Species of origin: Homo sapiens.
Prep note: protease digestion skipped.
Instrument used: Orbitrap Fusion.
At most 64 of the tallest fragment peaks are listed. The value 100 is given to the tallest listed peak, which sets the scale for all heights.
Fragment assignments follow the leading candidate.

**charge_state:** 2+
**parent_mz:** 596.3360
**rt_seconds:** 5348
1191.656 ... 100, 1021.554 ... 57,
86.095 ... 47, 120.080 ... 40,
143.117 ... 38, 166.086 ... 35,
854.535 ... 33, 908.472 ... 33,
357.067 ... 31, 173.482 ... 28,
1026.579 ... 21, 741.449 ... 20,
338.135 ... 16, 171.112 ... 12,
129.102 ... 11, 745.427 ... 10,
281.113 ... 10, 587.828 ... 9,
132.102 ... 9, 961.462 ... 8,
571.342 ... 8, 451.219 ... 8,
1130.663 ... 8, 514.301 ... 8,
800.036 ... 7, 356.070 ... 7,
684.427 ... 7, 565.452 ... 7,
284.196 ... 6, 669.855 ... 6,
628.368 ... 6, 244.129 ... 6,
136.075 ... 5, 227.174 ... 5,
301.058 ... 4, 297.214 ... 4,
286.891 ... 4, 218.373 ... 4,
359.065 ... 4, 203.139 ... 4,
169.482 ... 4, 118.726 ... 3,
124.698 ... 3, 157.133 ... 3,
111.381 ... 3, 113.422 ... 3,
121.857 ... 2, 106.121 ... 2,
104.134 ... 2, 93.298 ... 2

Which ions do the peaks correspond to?
86.095 [immonium L/I] | 120.080 [immonium F] | 143.117 [a2] | 166.086 [y1] | 171.112 [b2] | 227.174 [int. II] | 244.129 [int. DK] | 281.113 [y2] | 284.196 [b3] | 338.135 [y3] | 451.219 [y4] | 628.368 [b6] | 741.449 [b7] | 854.535 [b8] | 908.472 [y8] | 1021.554 [y9] | 1026.579 [b10] | 1191.656 [precursor]

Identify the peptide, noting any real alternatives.
GIIDKTIIGDF
Confidence: 99%